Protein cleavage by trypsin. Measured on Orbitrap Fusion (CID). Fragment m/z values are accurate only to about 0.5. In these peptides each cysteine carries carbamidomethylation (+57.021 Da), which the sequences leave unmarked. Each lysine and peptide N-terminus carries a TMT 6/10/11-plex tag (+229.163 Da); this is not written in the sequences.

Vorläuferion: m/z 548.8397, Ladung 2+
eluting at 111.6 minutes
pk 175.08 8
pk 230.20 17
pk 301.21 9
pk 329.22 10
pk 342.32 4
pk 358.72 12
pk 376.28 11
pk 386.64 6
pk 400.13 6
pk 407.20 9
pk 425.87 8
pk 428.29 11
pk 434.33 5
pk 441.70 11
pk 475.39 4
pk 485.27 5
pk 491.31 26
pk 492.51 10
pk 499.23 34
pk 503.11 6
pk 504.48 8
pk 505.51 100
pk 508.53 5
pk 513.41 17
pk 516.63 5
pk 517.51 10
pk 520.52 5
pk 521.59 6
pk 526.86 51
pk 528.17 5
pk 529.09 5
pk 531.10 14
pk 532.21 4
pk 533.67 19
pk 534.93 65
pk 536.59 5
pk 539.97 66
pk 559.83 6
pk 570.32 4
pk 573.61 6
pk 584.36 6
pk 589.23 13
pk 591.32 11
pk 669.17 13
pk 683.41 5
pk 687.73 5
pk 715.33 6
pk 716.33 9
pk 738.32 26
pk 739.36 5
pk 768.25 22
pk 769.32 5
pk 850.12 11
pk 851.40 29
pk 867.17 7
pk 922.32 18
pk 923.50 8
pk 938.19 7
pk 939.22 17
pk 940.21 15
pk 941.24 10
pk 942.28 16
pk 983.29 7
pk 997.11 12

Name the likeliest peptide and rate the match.
VVYFLAR (confidence 98%)

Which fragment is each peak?
539.97 precursor-H2O++ | 851.40 b5+ | 738.32 b4+ | 768.25 y6+ | 922.32 b6+ | 669.17 y5+ | 428.29 b2+ | 591.32 b3+ | 329.22 b1+ | 301.21 a1+ | 175.08 y1+ | 923.50 b6+ isotope | 400.13 a2+ | 769.32 y6+ isotope | 739.36 b4+ isotope

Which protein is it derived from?
Sterol regulatory element-binding protein cleavage-activating protein (SCAP, Q12770), residues 506 to 512.

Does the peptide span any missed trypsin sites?
No site was missed.